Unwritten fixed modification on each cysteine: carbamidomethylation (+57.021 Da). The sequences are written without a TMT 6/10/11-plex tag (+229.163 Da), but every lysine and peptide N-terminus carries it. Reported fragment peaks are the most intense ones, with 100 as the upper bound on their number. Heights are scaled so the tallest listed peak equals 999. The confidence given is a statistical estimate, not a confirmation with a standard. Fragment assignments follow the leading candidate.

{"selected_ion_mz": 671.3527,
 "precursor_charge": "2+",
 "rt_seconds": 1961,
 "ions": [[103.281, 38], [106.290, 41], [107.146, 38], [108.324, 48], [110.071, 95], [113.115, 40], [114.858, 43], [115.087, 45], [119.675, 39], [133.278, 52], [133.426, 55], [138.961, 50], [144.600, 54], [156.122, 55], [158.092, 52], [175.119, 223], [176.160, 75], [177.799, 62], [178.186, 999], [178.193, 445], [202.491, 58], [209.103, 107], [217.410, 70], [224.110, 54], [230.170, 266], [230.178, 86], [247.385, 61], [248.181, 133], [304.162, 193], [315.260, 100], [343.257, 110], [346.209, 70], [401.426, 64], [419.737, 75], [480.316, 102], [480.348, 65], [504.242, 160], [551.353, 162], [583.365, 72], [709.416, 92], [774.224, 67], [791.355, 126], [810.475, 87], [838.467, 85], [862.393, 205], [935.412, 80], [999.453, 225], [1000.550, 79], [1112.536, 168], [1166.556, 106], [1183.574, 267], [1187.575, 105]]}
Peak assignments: 175.119 = y1+ | 304.162 = y2+ | 504.242 = y4+ | 791.355 = y7+ | 862.393 = y8+ | 999.453 = y9+ | 343.257 = b1+ | 480.316 = b2+ | 551.353 = b3+ | 709.416 = b5+ | 838.467 = b6+ | 419.737 = b6++ | 158.092 = y1-NH3+ | 346.209 = b5-H2O++ | 315.260 = a1+ | 810.475 = a6+ | 110.071 = immonium H | 230.170 = cleaved tag
What it could be:
#1 LHAASEAEER | 0.99
Bonds covered: 7 of 9
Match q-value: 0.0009
Taxon: Homo sapiens
Measured neutral mass: 1340.691 Da
Order not shown by the fragments: A4-S5, A7-E8

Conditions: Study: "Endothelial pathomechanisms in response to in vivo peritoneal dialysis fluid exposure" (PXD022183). The sample was taken from Homo sapiens. Protein digestion was performed with trypsin. The spectra come from Q Exactive, and fragmentation was by HCD.